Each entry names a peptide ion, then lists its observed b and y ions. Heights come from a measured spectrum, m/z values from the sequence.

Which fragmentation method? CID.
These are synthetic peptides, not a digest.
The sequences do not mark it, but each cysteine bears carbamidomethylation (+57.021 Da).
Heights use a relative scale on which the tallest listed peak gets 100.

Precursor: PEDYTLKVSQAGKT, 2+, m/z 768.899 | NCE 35
227.103	1	b2
305.182	1	y3
342.130	15	b3
376.219	3	y4
409.740	2	y8^2
424.213	2	b7^2
466.282	1	y9^2
473.748	3	b8^2
504.278	2	y5
505.193	6	b4
517.264	2	b9^2
581.293	3	b10^2
591.310	20	y6
598.338	8	y11^2
606.241	7	b5
616.812	4	b11^2
645.322	10	b12^2
655.851	32	y12^2
690.378	19	y7
709.370	100	b13^2
719.325	17	b6
720.372	16	y13^2
818.473	18	y8
847.420	8	b7
931.557	10	y9
946.488	18	b8
1032.605	12	y10
1033.520	10	b9
1161.579	12	b10
1195.668	7	y11
1232.616	11	b11
1289.637	11	b12
1310.695	6	y12
1439.738	1	y13

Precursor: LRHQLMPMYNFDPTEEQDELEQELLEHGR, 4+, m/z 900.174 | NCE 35
324.701	2	b5^2
369.199	2	y3
390.221	4	b6^2
407.251	1	b3
438.747	3	b7^2
491.259	1	y8^2
498.242	3	y4
504.268	5	b8^2
535.310	3	b4
555.781	1	y9^2
585.799	6	b9^2
611.326	4	y5
612.323	2	y10^2
625.296	2	b15^3
642.821	20	b10^2
648.394	9	b5
652.304	2	y16^3
676.844	1	y11^2
684.655	29	y17^3
716.355	23	b11^2
722.998	3	y18^3
724.410	3	y6
734.357	1	y12^2
773.868	47	b12^2
779.435	41	b6
792.353	2	b19^3
798.387	2	y13^2
822.395	3	b13^2
830.047	1	b20^3
853.453	2	y7
862.908	6	y14^2
864.389	7	y21^3
872.919	4	b14^2
876.487	2	b7
927.429	4	y15^2
937.440	3	b15^2
940.420	50	y23^3
958.762	2	b23^3
977.953	8	y16^2
981.511	2	y8
984.101	13	y24^3
996.457	1	b24^3
1001.961	2	b16^2
1007.528	7	b8
1026.479	100	y17^2
1065.990	1	b17^2
1077.165	2	b26^3
1083.993	46	y18^2
1110.554	6	y9
1122.852	1	b27^3
1123.504	2	b18^2
1157.527	25	y19^2
1162.201	2	y28^3
1170.591	5	b9
1214.549	18	y20^2
1284.634	2	b10
1296.080	12	y21^2
1361.600	1	y22^2
1410.127	12	y23^2
1546.729	3	b12

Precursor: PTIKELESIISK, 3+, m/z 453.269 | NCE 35
147.113	9	y1
199.108	23	b2
230.660	2	y4^2
234.145	27	y2
274.176	5	y5^2
285.168	5	b5^2
312.192	5	b3
341.710	20	b6^2
347.229	42	y3
395.239	6	y7^2
406.232	17	b7^2
440.287	18	b4
460.313	10	y4
506.290	18	b9^2
523.808	27	y9^2
547.345	91	y5
562.832	8	b10^2
569.329	7	b5
580.350	69	y10^2
606.348	11	b11^2
630.874	100	y11^2
676.388	26	y6
682.413	11	b6
789.472	10	y7
811.456	7	b7
898.488	6	b8
918.514	14	y8
1011.572	9	b9
1046.609	3	y9